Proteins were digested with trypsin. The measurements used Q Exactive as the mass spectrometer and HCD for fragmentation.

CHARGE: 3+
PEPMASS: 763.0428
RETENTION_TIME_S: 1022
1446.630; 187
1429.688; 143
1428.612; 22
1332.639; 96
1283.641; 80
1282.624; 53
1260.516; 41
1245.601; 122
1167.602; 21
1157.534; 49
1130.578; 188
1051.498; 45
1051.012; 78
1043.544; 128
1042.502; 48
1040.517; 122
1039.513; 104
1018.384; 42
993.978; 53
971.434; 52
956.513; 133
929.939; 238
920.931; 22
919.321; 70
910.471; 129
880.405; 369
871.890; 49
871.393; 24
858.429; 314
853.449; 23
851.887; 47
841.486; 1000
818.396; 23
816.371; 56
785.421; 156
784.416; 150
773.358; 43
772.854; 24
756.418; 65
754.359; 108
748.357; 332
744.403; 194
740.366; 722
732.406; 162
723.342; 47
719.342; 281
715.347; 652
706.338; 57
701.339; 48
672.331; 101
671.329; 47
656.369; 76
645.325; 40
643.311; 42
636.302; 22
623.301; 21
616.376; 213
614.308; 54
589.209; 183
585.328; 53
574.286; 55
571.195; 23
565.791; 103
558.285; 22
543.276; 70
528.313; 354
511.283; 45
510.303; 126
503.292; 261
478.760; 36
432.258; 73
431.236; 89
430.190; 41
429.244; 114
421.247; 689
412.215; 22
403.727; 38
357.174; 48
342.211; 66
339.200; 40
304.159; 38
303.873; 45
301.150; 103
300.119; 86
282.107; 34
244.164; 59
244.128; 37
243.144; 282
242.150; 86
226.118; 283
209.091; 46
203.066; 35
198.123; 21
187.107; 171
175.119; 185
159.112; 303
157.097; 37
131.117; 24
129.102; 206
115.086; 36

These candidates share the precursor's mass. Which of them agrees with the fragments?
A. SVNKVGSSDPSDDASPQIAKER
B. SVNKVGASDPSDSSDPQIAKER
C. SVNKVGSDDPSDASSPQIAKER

Final answer: B, SVNKVGASDPSDSSDPQIAKER.

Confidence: 0.99
Fragment matches: 129.102 -> int. VG-28 | 157.097 -> int. VG | 159.112 -> a2 | 175.119 -> y1 | 187.107 -> b2 | 198.123 -> int. PQ-28 | 203.066 -> int. SD | 226.118 -> int. PQ | 242.150 -> int. QI | 243.144 -> y4-18(2+) | 282.107 -> int. SDP-18 | 300.119 -> int. SDP | 301.150 -> b3 | 304.159 -> y2 | 339.200 -> int. PQI | 342.211 -> int. VNK | 412.215 -> b4-17 | 421.247 -> y7(2+) | 429.244 -> b4 | 432.258 -> y3 | 478.760 -> y8(2+) | 503.292 -> y4 | 510.303 -> b5-18 | 511.283 -> b5-17 | 528.313 -> b5 | 565.791 -> y10(2+) | 585.328 -> b6 | 589.209 -> int. PSDSSD | 616.376 -> y5 | 623.301 -> y11(2+) | 656.369 -> b7 | 706.338 -> y13-18(2+) | 715.347 -> y13(2+) | 772.854 -> y14(2+) | 773.358 -> y14(2+)+i | 816.371 -> y15(2+) | 841.486 -> y7 | 851.887 -> y16(2+) | 858.429 -> b9 | 871.393 -> y17-18(2+) | 871.890 -> y17-17(2+) | 880.405 -> y17(2+) | 920.931 -> y18-18(2+) | 929.939 -> y18(2+) | 956.513 -> y8 | 993.978 -> y19(2+) | 1043.544 -> y9 | 1051.012 -> y20(2+) | 1130.578 -> y10 | 1157.534 -> b12 | 1245.601 -> y11 | 1332.639 -> y12 | 1428.612 -> b15-18 | 1429.688 -> y13 | 1446.630 -> b15